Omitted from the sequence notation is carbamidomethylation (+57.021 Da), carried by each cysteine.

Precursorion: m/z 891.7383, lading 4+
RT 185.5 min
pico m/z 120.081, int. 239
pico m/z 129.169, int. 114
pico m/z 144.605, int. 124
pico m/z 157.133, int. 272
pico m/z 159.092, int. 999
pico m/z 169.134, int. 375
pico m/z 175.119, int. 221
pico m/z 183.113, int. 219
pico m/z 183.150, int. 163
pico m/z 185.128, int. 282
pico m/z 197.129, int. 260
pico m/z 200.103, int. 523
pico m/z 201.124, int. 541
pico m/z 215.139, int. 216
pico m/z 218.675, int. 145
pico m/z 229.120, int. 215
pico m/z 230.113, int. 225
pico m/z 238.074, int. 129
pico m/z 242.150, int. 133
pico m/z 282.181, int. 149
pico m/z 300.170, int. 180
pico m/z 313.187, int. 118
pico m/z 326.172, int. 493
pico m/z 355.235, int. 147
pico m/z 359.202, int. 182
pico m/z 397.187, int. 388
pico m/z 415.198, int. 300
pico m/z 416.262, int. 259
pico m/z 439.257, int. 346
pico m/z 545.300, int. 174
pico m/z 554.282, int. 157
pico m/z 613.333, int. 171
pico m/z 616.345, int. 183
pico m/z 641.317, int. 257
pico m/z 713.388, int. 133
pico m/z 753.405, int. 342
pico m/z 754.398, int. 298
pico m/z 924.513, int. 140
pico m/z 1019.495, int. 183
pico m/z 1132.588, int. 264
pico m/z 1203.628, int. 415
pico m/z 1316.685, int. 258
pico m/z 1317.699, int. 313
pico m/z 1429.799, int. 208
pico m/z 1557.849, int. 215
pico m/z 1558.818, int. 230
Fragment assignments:
175.119 y1 +R
416.262 y3 +LQ
545.300 y4 +E
616.345 y5 +A
753.405 y6 +H
1019.495 y8 +EH
1132.588 y9 +L
1203.628 y10 +A
1316.685 y11 +L
1429.799 y12 +L
1557.849 y13 +Q
229.120 b2 +EV
415.198 b3 +W
397.187 b3-H2O
201.124 a2
157.133 internal-LA-CO
169.134 internal-PV-CO
185.128 internal-LA
197.129 internal-PV
200.103 internal-AQ
215.139 internal-LT
230.113 internal-TQ
242.150 internal-QL
300.170 internal-WL
313.187 internal-QLA
326.172 internal-PVE
355.235 internal-LLQ
439.257 internal-PVEL
159.092 imm W
1317.699 y11 isotope
Potential peptides:
1) EVWLTQLAQAISDPVELLQLLALEHHAELQR, probability 90%
Mods: none; Formula: C161H259N43O48; Calculated monoisotopic mass: 3562.9148 Da; Error: +2.6 ppm; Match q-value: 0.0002; Neutral mass: 3562.924 Da

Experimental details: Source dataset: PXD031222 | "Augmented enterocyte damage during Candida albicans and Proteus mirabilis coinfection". Species in the dataset: Candida albicans and Proteus mirabilis HI4320. Enzyme: trypsin. The instrument in this experiment was Q Exactive HF.